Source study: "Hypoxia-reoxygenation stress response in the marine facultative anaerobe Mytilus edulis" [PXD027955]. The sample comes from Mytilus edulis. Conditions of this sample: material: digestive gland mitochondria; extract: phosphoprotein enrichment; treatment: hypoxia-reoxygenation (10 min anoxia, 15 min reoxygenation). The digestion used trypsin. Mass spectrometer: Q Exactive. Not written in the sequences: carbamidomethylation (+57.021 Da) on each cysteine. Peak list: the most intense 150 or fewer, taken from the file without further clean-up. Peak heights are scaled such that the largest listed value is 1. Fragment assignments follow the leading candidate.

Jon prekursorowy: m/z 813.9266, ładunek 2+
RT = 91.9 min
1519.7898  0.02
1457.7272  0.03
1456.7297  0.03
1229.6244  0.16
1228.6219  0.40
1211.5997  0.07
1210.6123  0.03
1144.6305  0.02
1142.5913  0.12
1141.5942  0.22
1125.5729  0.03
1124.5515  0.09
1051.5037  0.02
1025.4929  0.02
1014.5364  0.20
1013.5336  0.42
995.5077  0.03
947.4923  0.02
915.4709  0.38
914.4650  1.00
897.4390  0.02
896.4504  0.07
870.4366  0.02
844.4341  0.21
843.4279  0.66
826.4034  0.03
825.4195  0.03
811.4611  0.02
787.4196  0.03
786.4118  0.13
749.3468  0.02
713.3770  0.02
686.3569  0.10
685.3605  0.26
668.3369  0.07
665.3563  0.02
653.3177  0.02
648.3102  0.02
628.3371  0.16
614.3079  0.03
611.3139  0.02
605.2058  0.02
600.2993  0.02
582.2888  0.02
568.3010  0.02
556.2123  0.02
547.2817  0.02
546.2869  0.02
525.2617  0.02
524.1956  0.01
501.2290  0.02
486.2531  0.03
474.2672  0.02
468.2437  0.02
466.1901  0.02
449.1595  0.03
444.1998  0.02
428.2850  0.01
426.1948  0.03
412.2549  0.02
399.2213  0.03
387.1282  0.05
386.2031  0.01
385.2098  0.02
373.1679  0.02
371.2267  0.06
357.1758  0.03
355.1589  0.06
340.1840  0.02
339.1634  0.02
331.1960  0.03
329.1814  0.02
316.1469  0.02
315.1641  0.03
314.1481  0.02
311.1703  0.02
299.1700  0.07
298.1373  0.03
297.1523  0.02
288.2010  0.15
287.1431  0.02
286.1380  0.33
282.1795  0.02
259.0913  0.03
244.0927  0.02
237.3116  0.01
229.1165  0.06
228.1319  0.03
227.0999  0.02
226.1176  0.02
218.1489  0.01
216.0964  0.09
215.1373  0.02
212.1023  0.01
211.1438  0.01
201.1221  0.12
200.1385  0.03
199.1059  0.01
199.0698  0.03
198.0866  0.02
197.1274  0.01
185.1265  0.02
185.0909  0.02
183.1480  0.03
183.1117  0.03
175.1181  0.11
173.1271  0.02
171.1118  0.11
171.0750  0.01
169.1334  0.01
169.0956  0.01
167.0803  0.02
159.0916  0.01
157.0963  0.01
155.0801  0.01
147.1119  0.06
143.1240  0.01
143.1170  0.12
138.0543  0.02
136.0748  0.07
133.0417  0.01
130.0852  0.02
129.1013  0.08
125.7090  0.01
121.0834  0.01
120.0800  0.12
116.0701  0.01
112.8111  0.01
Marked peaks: y1 +R = 175.1181; y2 +I = 288.2010; y4 +GE = 474.2672; y6 +PG = 628.3371; y7 +G = 685.3605; y8 +T = 786.4118; y9 +G = 843.4279; y10 +A = 914.4650; y11 +V = 1013.5336; y12 +Q = 1141.5942; y13 +S = 1228.6219; y15 +DL = 1456.7297; b2 +GI = 171.1118; b3 +D = 286.1380; b4 +L = 399.2213; b5 +S = 486.2531; b6 +Q = 614.3079; b7 +V = 713.3770; y6-NH3 = 611.3139; y7-NH3 = 668.3369; y9-H2O = 825.4195; y9-NH3 = 826.4034; y10-H2O = 896.4504; y10-NH3 = 897.4390; y13-NH3 = 1211.5997; b5-H2O = 468.2437; a2 = 143.1170; a4 = 371.2267; int. GP = 155.0801; int. LS-CO = 173.1271; int. LS-H2O = 183.1117; int. SQ-H2O = 198.0866; int. QV-CO = 200.1385; int. LS = 201.1221; int. GPG = 212.1023; int. SQ = 216.0964; int. QV = 228.1319; int. ID = 229.1165; int. GGE = 244.0927; int. SQV-H2O = 297.1523; int. DLS-H2O = 298.1373; int. QVA = 299.1700; int. LSQ-H2O = 311.1703; int. SQV = 315.1641; int. DLS = 316.1469; int. LSQ = 329.1814; int. GGEI = 357.1758; int. SQVA = 386.2031; b3 13C = 287.1431; y8 13C = 787.4196; y9 13C = 844.4341; y10 13C = 915.4709; y11 13C = 1014.5364; y12 13C = 1142.5913; y13 13C = 1229.6244; y15 13C = 1457.7272
Candidates:
  GIDLSQVAGTGPGGEIR [almost certain]
PTMs: none; Elemental formula: C68H115N21O25; Monoisotopic mass: 1625.8373 Da; Error: +0.8 ppm; Explained intensity: 78%; Residues the ladder does not order: G1-I2, P12-G13, G14-E15